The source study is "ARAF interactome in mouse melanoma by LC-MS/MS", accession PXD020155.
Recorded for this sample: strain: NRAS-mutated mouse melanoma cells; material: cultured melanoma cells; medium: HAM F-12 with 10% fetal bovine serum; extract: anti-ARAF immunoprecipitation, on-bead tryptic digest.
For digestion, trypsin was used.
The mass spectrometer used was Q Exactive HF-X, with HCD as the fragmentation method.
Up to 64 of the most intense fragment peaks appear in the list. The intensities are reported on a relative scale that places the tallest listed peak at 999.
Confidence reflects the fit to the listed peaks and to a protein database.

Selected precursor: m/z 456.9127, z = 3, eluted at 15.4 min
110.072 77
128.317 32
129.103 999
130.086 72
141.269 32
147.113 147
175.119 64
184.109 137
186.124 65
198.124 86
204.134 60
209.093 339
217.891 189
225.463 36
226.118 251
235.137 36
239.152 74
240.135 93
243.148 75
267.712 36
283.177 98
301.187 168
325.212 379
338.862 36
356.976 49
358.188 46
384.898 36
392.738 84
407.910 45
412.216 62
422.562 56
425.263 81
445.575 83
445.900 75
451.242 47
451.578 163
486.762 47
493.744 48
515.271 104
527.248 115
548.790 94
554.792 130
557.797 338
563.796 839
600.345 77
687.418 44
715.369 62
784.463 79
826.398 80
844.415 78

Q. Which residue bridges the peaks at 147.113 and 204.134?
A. The gap comes to 57.021. The residue that fits is glycine (G), residue mass 57.021.

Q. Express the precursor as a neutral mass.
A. 1367.716 Da, found by subtracting 1.00728 from the m/z and multiplying the difference by 3.

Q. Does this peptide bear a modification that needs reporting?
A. None.

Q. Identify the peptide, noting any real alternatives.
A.
1. NKPGKEDGNKPGK - high

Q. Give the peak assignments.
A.
- 129.10: y1-H2O
- 563.80: y11++
- 226.12: b2-NH3
- 301.19: y3
- 147.11: y1
- 554.79: y11-H2O++
- 527.25: int PGKED
- 515.27: y10++
- 283.18: y3-H2O
- 826.40: b8
- 844.42: y8
- 600.35: y6
- 243.15: b2
- 130.09: y1-NH3
- 186.12: y2-H2O
- 412.22: int PGKE
- 715.37: y7
- 204.13: y2
- 486.76: y9++
- 451.24: precursor-NH3+++
- 358.19: y7++

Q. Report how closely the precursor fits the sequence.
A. Calculated m/z: 456.9125; error: +0.4 ppm.

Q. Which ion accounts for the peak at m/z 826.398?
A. m/z 826.398 represents b8, namely the first 8 residues (NKPGKEDG), charge 1+.

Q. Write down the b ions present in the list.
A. b2 and b8.

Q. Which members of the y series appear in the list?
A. y1, y2, y3, y6, y7, y8, y9, y10 and y11.